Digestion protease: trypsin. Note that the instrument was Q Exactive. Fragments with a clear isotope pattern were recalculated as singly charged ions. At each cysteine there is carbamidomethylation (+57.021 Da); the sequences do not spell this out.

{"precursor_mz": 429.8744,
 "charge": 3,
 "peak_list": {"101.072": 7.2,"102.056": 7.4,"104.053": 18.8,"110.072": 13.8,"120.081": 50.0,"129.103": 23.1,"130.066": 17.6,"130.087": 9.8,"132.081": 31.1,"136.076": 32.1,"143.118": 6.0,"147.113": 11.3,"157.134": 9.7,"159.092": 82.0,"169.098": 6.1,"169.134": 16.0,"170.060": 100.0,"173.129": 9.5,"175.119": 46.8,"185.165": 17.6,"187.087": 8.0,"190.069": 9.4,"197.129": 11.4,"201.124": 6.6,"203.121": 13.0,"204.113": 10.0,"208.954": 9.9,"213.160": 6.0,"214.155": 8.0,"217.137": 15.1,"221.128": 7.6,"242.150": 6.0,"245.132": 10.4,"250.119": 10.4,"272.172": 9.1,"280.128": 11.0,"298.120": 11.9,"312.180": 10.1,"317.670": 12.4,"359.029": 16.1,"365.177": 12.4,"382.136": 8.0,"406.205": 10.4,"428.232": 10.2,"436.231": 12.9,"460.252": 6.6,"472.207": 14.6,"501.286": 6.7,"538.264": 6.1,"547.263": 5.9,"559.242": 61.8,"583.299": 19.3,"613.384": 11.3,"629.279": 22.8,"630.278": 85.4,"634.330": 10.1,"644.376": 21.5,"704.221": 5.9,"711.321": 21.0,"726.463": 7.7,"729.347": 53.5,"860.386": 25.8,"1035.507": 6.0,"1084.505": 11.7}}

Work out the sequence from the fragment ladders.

Precursor at m/z 429.8744 and 3+, hence neutral mass 1286.601 Da.

y series, C-terminal end first, starting from the mass of water plus a proton (19.018):
y1 175.119: +156.101 = R
y2 312.180: +137.061 = H
y3 472.207: +160.027 = C(+57.02)
y4 559.242: +87.035 = S
y5 630.278: +71.036 = A
y6 729.347: +99.069 = V
y7 860.386: +131.039 = M
What is left from the last y ion to MH+: 427.22 = a stretch that the mass alone does not identify

Partial sequence: [gap 427.22]MVASCHR.

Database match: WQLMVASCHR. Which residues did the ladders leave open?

Gap 427.22 -> WQL (427.222)
Whole peptide: calculated 1286.601 Da, measured 1286.601.

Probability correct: 99%
Ions assigned: [(101.072, "immonium Q"), (104.053, "immonium M"), (110.072, "immonium H"), (159.092, "immonium W"), (175.119, "y1+"), (214.155, "int. QL-CO"), (217.137, "int. LM-CO"), (242.150, "int. QL"), (245.132, "int. LM"), (280.128, "y4++"), (298.120, "b2-NH3+"), (312.180, "y2+"), (365.177, "y6++"), (428.232, "b3+"), (472.207, "y3+"), (559.242, "y4+"), (630.278, "y5+"), (729.347, "y6+"), (860.386, "y7+"), (1084.505, "y9-NH3+")]